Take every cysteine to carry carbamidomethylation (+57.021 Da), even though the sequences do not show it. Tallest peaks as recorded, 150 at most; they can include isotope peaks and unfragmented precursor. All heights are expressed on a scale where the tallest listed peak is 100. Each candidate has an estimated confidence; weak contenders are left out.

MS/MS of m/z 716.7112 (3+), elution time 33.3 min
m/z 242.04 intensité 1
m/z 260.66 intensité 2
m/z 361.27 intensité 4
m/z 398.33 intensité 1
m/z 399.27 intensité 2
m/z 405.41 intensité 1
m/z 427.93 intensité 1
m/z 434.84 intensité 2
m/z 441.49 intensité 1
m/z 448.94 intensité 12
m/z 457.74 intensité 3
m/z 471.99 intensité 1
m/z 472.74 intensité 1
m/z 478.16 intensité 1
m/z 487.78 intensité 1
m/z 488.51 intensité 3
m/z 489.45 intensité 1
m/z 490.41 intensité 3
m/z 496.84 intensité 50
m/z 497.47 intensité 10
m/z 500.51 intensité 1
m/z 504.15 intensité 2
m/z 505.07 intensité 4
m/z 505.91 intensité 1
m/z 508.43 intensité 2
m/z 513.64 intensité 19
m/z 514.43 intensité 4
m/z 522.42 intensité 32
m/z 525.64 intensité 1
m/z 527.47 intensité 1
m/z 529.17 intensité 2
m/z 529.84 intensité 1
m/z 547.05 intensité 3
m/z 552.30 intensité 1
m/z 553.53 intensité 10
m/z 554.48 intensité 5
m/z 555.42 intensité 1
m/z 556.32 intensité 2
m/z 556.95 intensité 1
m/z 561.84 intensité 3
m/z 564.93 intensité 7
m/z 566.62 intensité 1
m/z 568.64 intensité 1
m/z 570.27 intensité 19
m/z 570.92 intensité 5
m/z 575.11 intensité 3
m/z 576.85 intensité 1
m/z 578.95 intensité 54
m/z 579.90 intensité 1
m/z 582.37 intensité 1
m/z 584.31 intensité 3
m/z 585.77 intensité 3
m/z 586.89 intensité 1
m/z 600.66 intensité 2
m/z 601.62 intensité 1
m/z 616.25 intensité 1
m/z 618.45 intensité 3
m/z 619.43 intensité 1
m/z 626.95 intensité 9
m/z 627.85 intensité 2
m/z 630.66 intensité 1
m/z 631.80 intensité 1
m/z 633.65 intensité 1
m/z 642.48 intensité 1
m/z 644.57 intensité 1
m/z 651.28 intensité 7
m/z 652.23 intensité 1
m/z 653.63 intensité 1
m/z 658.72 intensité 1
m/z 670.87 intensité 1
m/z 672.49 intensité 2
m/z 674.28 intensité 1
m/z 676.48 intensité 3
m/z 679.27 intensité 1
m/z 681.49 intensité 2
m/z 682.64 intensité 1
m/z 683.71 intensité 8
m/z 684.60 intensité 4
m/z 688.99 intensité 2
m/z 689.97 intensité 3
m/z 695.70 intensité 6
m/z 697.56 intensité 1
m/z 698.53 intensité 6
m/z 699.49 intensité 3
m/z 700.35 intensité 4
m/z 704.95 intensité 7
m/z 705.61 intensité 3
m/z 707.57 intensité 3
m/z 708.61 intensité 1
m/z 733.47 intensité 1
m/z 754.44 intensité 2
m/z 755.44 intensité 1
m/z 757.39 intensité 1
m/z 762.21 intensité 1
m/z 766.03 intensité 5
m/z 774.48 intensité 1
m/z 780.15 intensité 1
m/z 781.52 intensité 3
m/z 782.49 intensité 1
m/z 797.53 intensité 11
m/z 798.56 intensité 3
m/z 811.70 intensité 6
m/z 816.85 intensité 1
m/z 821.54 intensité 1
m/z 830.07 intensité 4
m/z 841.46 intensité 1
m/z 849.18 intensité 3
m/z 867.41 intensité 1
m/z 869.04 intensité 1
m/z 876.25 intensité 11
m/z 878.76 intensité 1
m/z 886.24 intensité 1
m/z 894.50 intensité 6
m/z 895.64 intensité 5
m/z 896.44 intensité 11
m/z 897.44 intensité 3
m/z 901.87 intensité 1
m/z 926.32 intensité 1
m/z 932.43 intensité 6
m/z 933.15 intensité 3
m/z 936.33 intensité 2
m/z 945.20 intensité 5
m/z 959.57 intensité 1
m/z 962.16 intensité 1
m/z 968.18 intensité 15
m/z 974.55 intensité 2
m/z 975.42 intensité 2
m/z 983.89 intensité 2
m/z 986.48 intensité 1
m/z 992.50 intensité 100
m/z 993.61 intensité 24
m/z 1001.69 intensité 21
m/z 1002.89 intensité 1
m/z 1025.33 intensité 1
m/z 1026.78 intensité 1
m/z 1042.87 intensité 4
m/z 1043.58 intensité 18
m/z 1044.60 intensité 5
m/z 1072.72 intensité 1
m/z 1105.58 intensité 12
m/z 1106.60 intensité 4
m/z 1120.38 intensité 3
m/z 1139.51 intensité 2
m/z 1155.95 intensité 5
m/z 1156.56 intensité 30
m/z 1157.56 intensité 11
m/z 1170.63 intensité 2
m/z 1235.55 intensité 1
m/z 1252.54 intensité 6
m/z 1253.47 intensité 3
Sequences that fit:
1) RVNALENVM[+15.9949]IPNYQETIK (confidence 99%)
Mods: oxidation on M9 | Chemical formula: C93H154N26O30S | Calculated mass: 2147.1045 Da | Mass error: +3.4 ppm | Bonds covered: 10 of 17 | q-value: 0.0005 | From protein: V-type ATP synthase subunit D (ntpD, A0A136WD44) | Order not fixed by the main ion series: R1-N7, P11-N12
Fragment assignments:
992.50 y8
578.95 b10++
496.84 y8++
522.42 b9++
1156.56 b10
993.61 y8 isotope
1001.69 b17++
570.27 b10-NH3++ or b10-H2O++
513.64 b9-H2O++ or b9-NH3++
1043.58 b9
1105.58 y9
448.94 b8++
797.53 b7
896.44 b8
1157.56 b10 isotope
553.53 y9++
626.95 y10++
1252.54 y10
894.50 b15++
945.20 b16++
766.03 b13++
1044.60 b9 isotope
830.07 b14++
361.27 y3
1106.60 y9 isotope
781.52 y6
798.56 b7 isotope
490.41 y4
897.44 b8 isotope
1253.47 y10 isotope
676.48 y11++
782.49 y6 isotope

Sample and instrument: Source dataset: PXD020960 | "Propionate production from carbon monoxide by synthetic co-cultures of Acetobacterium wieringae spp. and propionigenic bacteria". Species listed for the study: Acetobacterium wieringae and Anaerotignum neopropionicum DSM 3847. Recorded for this sample: strain: Acetobacterium wieringae strain JM + Anaerotignum neopropionicum DSM 3847; material: cell pellet; treatment: carbon monoxide with 20 mM acetate; medium: basal medium with 1 mM formate, 0.1 g/L yeast extract, 20 mM acetate, CO/N2/CO2 (50:30:20) headspace; time: day 15; extract: SDS lysate, in-gel trypsin digest; fraction: gel slice 3. The proteins underwent trypsin digestion. For these measurements the instrument was LTQ Orbitrap and fragmentation was done by CID. Fragments were measured at unit resolution, so match them within 0.5 m/z.